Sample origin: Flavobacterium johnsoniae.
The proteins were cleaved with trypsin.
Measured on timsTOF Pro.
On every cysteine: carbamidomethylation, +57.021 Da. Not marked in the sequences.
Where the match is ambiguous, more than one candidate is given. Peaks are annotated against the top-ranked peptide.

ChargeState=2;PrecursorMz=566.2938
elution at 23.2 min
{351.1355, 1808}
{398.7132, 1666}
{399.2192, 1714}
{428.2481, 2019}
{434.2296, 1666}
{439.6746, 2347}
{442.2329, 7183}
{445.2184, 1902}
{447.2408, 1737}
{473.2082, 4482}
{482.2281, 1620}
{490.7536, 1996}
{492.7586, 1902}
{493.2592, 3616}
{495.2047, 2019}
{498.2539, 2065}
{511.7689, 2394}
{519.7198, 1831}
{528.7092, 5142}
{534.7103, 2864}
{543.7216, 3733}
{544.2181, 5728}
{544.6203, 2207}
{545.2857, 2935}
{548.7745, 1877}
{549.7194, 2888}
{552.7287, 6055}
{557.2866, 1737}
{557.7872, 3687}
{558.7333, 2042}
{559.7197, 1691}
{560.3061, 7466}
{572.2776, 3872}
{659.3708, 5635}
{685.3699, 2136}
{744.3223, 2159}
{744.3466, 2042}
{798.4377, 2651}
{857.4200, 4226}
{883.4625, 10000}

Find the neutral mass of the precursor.
1130.573 Da, i.e. (m/z − 1.00728) × 2.

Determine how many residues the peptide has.
Peptide length = 11 residues.

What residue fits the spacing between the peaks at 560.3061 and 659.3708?
The spacing of 99.0647 matches valine (V), whose residue mass is 99.0684.

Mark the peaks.
y8++: 398.71
y9++: 442.23
a4: 445.22
b4: 473.21
y10++: 492.76
precursor-H2O++: 557.29
precursor-NH3++: 557.79
y6: 560.31
b5: 572.28
y7: 659.37
b7: 744.32
b8: 857.42
y9: 883.46

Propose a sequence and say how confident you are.
1. FTSHVGDLAGK (prob. 99%)

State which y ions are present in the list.
y6, y7, y8, y9 and y10.

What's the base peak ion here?
The annotation at m/z 883.4625 is y9, which stands for the last 9 residues (SHVGDLAGK), charge 1+.